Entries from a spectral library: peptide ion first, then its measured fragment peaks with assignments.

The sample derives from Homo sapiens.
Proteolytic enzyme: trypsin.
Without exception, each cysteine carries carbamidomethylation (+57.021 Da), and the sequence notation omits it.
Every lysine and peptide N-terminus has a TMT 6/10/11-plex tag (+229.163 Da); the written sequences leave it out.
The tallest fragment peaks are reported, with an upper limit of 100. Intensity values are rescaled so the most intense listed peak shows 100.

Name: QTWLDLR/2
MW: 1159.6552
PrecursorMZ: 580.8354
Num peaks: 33
101.840 2
110.072 13
112.087 2 immonium R-NH3
115.087 2
120.081 14
156.112 3
158.092 5 y1-NH3
175.119 38 y1
176.159 2
180.421 2
226.091 2
230.170 35 cleaved tag
271.177 9 y2-NH3
288.203 100 y2
315.262 3
330.233 3 a1
358.229 13 b1
367.235 3
444.301 3
459.277 12 b2
473.328 14
557.390 3
604.373 4
645.357 11 b3
688.427 3
758.443 4 b4
803.430 3
841.079 3
873.466 28 b5
942.879 3
990.311 3
1003.548 3
1070.089 3
Estimated confidence: 99%

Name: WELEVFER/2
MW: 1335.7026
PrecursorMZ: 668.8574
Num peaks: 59
102.055 7 immonium E
104.053 5
109.479 4
110.071 47
112.087 5 immonium R-NH3
115.086 5
115.988 3
116.071 8
120.081 61 immonium F
121.688 3
154.794 3
157.108 4 y1-H2O
158.093 21 y1-NH3
173.149 4
175.119 70 y1
176.159 5
186.153 5
188.159 16
230.170 100 cleaved tag
232.140 23
243.134 7 int(EL)
249.124 8 int(FE-CO)
269.125 14
277.119 7 int(FE)
287.135 3 y2-NH3
304.162 5 y2
305.113 4
342.203 4 int(LEV)
343.254 15
354.773 4
376.273 5
388.255 6 a1
416.248 19 b1
434.204 15 y3-NH3
451.232 4 y3
490.319 6
517.299 7 a2
543.371 6
545.295 41 b2
550.299 26 y4
587.370 27
630.396 7
658.374 27 b3
679.343 5 y5
758.458 18
759.427 6 a4
787.419 96 b4
792.427 19 y6
886.493 35 b5
889.496 12
891.367 4
921.469 20 y7
1002.583 6
1033.552 5 b6
1039.082 4
1107.553 22
1161.578 7
1178.594 30
1181.591 35
Estimated confidence: 99%

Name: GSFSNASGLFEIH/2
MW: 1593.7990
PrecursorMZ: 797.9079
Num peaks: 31
110.071 49 immonium H
120.081 28 immonium F
156.077 100 y1
157.338 2
230.170 4 cleaved tag
234.746 2
249.125 2 int(FE-CO)
251.151 4 y2-H2O
269.161 17 y2
277.118 4 int(FE)
364.874 2
380.193 3 y3-H2O
431.720 2
451.129 2
511.971 2
521.294 10 b3
608.325 4 b4
694.374 3 a5
722.369 12 b5
765.403 4
793.406 11 b6
852.457 2
880.437 12 b7
919.447 3 b8-H2O
937.456 38 b8
1022.546 13 a9
1050.545 20 b9
1169.612 2 a10
1197.603 9 b10
1293.946 2
1326.650 8 b11
Estimated confidence: 99%

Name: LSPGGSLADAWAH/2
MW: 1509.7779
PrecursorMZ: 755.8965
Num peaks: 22
100.309 7
110.072 75 immonium H
110.798 7
120.790 6
145.674 8
150.804 6
156.077 100 y1
159.091 44 immonium W
196.078 6
227.113 15 y2
230.169 27 cleaved tag
315.262 7 a1
336.652 6
343.256 9 b1
430.287 29 b2
441.804 7
547.966 8
710.391 9
728.416 12 b6
1027.560 31 b9
1098.585 12 b10
1358.684 8
Estimated confidence: 99%